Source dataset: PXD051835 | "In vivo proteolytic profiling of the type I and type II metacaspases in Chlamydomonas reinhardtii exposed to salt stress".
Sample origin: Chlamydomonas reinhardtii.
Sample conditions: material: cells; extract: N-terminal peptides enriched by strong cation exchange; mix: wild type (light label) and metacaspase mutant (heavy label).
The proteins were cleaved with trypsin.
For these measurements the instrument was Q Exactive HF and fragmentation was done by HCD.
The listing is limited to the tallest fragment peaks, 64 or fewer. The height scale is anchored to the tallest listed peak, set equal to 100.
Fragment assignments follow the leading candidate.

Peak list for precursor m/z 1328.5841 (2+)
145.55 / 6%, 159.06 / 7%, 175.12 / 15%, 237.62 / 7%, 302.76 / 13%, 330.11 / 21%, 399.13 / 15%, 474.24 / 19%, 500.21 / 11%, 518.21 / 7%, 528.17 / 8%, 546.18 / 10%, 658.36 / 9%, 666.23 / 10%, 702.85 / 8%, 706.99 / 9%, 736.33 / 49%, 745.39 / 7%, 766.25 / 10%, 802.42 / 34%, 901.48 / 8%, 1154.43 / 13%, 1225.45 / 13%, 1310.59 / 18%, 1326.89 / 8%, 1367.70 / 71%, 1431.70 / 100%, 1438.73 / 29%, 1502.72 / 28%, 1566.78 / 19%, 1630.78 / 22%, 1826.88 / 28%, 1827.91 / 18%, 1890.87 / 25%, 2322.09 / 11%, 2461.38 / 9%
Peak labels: 175.12 y1, 474.24 y4, 658.36 y6, 745.39 y7, 802.42 y8, 901.48 y9, 1431.70 y14, 1502.72 y15, 1630.78 y17, 766.25 b7, 1154.43 b11, 1225.45 b12, 1367.70 y14-CH4SO, 1438.73 y15-CH4SO, 330.11 b3-H2O, 546.18 b5-H2O
Top hit: EAM[+15.9949]SESDPYGAAPSAM[+15.9949]QVGSAINNAR
Confidence: probable
PTMs: oxidation on M3 and oxidation on M16 | Chemical formula: C107H170N32O43S2 | Precursor error: -0.2 ppm | Matched intensity: 59% | Bond coverage: 10 of 25 | Protein's organism: Chlamydomonas reinhardtii | Neutral mass: 2655.154 Da